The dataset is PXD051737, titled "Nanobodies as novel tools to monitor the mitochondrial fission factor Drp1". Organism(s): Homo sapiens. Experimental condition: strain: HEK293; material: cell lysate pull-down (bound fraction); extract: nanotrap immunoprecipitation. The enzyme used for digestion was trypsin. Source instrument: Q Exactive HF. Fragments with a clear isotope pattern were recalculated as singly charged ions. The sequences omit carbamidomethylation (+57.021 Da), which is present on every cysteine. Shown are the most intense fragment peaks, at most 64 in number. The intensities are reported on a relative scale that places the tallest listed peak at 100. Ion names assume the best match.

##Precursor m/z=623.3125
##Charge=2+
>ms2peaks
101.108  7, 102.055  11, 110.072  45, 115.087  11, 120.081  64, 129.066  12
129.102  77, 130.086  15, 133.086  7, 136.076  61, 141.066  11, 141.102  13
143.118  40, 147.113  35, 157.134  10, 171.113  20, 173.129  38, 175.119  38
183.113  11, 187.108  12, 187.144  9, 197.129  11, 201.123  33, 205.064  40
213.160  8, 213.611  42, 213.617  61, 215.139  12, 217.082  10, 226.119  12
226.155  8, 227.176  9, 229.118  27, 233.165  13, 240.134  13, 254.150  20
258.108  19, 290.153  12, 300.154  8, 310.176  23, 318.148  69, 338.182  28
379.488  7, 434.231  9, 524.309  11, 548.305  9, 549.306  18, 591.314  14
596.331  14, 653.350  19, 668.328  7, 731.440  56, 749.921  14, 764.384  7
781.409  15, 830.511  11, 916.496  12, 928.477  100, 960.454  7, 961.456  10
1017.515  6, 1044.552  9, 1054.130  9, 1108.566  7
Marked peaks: y_1 +K 147.113, y_2 +Y 310.176, y_4 +TL 524.309, y_5 +E 653.350, y_6 +Q 781.409, y_7 +F 928.477, b_2 +M(ox)G 205.064, b_3 +I 318.148, y_1-H2O 129.102, y_1-NH3 130.086, y_6-NH3 764.384, b_2-CH4SO 141.066, b_3-CH4SO 254.150, a_3 290.153, parent-CH4SO(2+) 591.314, imm(K) 101.108, imm(E) 102.055, imm(F) 120.081, imm(Y) 136.076
Best hit: M(ox)GIFQETLYK (confidence 0.99)
Modifications: oxidation on M1
Explained intensity: 44%
Bonds covered: 7 of 9
Protein: Nucleotide sugar transporter SLC35B4 (SLC35B4, Q969S0)
Residues: 177-186
Species: Homo sapiens
Measured neutral mass: 1244.610 Da